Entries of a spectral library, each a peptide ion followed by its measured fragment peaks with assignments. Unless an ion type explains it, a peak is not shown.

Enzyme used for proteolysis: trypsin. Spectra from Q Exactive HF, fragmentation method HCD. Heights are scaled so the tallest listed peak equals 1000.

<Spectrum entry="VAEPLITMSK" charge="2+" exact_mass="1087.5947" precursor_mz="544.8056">
<mz_array>84.045 84.081 86.097 102.055 104.053 129.102 130.086 143.118 147.112 171.112 183.149 201.087 211.144 215.139 234.144 300.154 365.180 395.229 466.232 579.311 692.398 789.453 900.485</mz_array>
<intensity_array>132 184 1000 122 62 415 111 419 188 694 116 138 65 86 68 125 73 300 407 130 100 721 82</intensity_array>
<ion>"imm. E-H2O" "imm. K-NH3" "imm. L/I" "imm. E" "imm. M" "y1-H2O+" "y1-NH3+" "a2+" "y1+" "b2+" "internal-PL-CO" "internal-AE" "internal-PL" "internal-IT" "y2+" "b3+" "y3+" "y7++" "y4+" "y5+" "y6+" "y7+" "y8-H2O+"</ion>
</Spectrum>
Confidence in the match: 99%